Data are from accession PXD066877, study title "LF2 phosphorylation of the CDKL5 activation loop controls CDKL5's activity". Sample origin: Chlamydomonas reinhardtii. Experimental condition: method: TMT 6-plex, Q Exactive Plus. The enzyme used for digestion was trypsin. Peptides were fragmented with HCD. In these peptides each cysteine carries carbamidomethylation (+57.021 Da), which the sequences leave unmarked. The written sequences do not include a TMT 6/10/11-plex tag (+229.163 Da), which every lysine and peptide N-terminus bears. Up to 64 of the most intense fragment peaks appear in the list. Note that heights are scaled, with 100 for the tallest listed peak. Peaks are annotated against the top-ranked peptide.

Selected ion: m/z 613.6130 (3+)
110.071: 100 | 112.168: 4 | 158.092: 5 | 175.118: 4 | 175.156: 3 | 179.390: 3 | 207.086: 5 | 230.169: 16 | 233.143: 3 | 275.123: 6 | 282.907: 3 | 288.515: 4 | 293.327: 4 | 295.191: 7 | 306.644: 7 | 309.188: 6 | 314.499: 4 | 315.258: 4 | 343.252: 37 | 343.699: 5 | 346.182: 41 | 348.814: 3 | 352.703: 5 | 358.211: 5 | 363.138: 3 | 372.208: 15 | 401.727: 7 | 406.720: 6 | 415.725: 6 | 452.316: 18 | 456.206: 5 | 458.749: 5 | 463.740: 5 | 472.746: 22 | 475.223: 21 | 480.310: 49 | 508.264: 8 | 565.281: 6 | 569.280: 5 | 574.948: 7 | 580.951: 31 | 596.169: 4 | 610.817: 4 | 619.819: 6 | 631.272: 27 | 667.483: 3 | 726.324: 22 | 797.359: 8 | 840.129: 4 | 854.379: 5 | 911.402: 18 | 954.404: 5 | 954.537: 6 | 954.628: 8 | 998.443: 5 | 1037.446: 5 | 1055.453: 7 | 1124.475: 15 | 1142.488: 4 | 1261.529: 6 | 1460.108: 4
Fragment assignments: 175.118 -> y1 +R, 346.182 -> y4 +GGG, 475.223 -> y5 +E, 306.644 -> y6(2+) +H, 726.324 -> y8 +GG, 797.359 -> y9 +A, 854.379 -> y10 +G, 911.402 -> y11 +G, 456.206 -> y11(2+), 998.443 -> y12 +S, 1055.453 -> y13 +G, 343.252 -> b1 +L, 480.310 -> b2 +H, 309.188 -> b3(2+) +H, 158.092 -> y1-NH3, 1037.446 -> y13-H2O, 1124.475 -> y14-H3PO4, 1261.529 -> y15-H3PO4, 631.272 -> y15-H3PO4(2+), 343.699 -> b4-H3PO4(2+), 372.208 -> b5-H3PO4(2+), 415.725 -> b6-H3PO4(2+), 472.746 -> b8-H3PO4(2+), 508.264 -> b9-H3PO4(2+), 565.281 -> b11-H3PO4(2+), 315.258 -> a1, 452.316 -> a2, 580.951 -> parent-H3PO4(3+), 275.123 -> int HH, 110.071 -> imm. H, 230.169 -> cleaved tag
Sequences that fit: {"LHHS(+79.97)GSGGAGGHEGGGR": "98%"}
PTMs: phosphorylation on S4
Calculated monoisotopic mass: 1837.8172 Da
Error: -0.0 ppm
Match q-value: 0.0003
Source protein: Uncharacterized protein (CHLRE_04g216000v5, A0A2K3DTQ6)
Residues: 405-421
Residues the ladder does not order: none